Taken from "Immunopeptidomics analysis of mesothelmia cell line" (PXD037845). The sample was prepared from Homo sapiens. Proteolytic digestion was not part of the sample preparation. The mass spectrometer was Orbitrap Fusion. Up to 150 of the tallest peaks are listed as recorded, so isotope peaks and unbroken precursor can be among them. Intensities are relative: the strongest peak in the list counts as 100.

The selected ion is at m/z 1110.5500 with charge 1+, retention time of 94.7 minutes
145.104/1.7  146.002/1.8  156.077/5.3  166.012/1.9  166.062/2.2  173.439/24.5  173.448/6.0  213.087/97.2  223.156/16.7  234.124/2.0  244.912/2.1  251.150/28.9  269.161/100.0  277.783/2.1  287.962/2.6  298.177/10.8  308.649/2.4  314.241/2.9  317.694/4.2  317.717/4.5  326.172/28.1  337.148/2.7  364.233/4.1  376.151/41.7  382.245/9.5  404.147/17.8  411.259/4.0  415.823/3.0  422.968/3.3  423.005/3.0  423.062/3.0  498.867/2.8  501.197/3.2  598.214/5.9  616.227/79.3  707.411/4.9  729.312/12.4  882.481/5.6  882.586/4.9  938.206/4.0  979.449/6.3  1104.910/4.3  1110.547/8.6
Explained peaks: 269.161 = y_2, 382.245 = y_3, 707.411 = y_6, 404.147 = b_3, 501.197 = b_4, 616.227 = b_5, 729.312 = b_6, 979.449 = b_8, 251.150 = y_2-H2O, 364.233 = y_3-H2O, 598.214 = b_5-H2O, 213.087 = a_2, 376.151 = a_3, 1110.547 = parent, 326.172 = internal-PDL
Best candidate: [Gln->pyro-Glu]-QEYPDLIHI (confidence 99%)
Molecular formula: C52H75N11O16
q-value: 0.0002
Order taken from the database: Q1-Y3